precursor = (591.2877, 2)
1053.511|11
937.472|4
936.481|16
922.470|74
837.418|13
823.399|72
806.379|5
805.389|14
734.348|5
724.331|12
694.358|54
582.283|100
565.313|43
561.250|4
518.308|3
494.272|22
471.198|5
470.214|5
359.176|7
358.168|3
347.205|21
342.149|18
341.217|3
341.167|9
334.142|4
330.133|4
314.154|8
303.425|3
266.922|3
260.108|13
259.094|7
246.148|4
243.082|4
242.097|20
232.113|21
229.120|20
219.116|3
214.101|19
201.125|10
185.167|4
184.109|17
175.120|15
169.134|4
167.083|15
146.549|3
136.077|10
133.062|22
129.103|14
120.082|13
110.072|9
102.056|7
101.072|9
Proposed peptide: QMVEEAFATR (99%)
Modified residues: none
Calculated mass: 1180.5547 Da
Error: +5.2 ppm
Explained intensity: 75%
Cleavages seen: 8 of 9
Observed mass: 1180.561 Da
Order not fixed by the main ion series: A8-T9
Assigned peaks:
1053.511|11 (y9)
937.472|4 (unassigned)
936.481|16 (unassigned)
922.470|74 (y8)
837.418|13 (unassigned)
823.399|72 (y7)
806.379|5 (y7-NH3)
805.389|14 (y7-H2O)
734.348|5 (unassigned)
724.331|12 (unassigned)
694.358|54 (y6)
582.283|100 (precursor-H2O 2+)
565.313|43 (y5)
561.250|4 (unassigned)
518.308|3 (unassigned)
494.272|22 (y4)
471.198|5 (b4-NH3)
470.214|5 (b4-H2O)
359.176|7 (b3)
358.168|3 (unassigned)
347.205|21 (y3)
342.149|18 (b3-NH3)
341.217|3 (unassigned)
341.167|9 (b3-H2O)
334.142|4 (unassigned)
330.133|4 (EEA internal)
314.154|8 (unassigned)
303.425|3 (unassigned)
266.922|3 (unassigned)
260.108|13 (b2)
259.094|7 (EE internal)
246.148|4 (unassigned)
243.082|4 (b2-NH3)
242.097|20 (b2-H2O)
232.113|21 (a2)
229.120|20 (VE internal)
219.116|3 (AF internal)
214.101|19 (unassigned)
201.125|10 (VE-CO internal)
185.167|4 (unassigned)
184.109|17 (unassigned)
175.120|15 (y1)
169.134|4 (unassigned)
167.083|15 (unassigned)
146.549|3 (unassigned)
136.077|10 (unassigned)
133.062|22 (unassigned)
129.103|14 (unassigned)
120.082|13 (F immonium)
110.072|9 (unassigned)
102.056|7 (E immonium)
101.072|9 (a1)

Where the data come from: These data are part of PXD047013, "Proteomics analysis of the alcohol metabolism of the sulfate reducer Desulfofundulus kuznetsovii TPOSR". The biological material was derived from Desulfofundulus sp. TPOSR. Sample details: strain: TPOSR (DSM 110707); genome: GCF_011393055.1; material: cells; treatment: methanol (20 mM) as electron donor; time: mid-exponential phase. For digestion, trypsin was used. Instrument: Orbitrap Exploris 480 (fragmentation by HCD).